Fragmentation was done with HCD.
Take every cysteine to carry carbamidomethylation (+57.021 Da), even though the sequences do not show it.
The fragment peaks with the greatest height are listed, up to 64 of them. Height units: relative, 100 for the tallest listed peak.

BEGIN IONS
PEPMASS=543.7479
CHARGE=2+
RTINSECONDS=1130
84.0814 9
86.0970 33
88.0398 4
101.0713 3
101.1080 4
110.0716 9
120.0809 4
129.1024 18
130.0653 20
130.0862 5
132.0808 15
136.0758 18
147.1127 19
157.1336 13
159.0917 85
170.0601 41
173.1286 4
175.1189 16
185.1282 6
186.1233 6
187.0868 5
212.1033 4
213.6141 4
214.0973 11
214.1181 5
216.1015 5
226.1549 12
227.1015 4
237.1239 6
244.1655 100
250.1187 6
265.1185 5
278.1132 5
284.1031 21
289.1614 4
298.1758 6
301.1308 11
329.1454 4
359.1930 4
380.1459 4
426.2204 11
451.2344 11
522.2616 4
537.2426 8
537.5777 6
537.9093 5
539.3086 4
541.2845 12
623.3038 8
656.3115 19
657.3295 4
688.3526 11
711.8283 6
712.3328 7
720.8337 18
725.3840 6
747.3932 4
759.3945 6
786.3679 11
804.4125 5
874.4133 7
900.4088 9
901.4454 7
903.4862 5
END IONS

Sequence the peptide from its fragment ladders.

From precursor m/z 543.7479 and charge 2+, the neutral mass comes to 1085.481 Da.

y series read C-terminus first; origin at water plus a proton (19.018):
y1 147.1127: +128.0949 = K
y2 244.1655: +97.0528 = P
y3 359.1930: +115.0275 = D
y4 522.2616: +163.0686 = Y
y5 623.3038: +101.0422 = T
y6 786.3679: +163.0641 = Y
y7 900.4088: +114.0409 = N
Taking the last y ion from MH+ leaves 186.08 = W

The matched peptide is WNYTYDPK, calculated mass 1085.482 Da.

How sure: almost certain, 99%
Matched peaks: 147.1127 y1; 244.1655 y2; 359.1930 y3; 522.2616 y4; 623.3038 y5; 786.3679 y6; 900.4088 y7; 301.1308 b2; 129.1024 y1-H2O; 130.0862 y1-NH3; 226.1549 y2-H2O; 284.1031 b2-NH3; 380.1459 internal TYD; 84.0814 immonium K-NH3; 88.0398 immonium D; 101.1080 immonium K; 136.0758 immonium Y; 159.0917 immonium W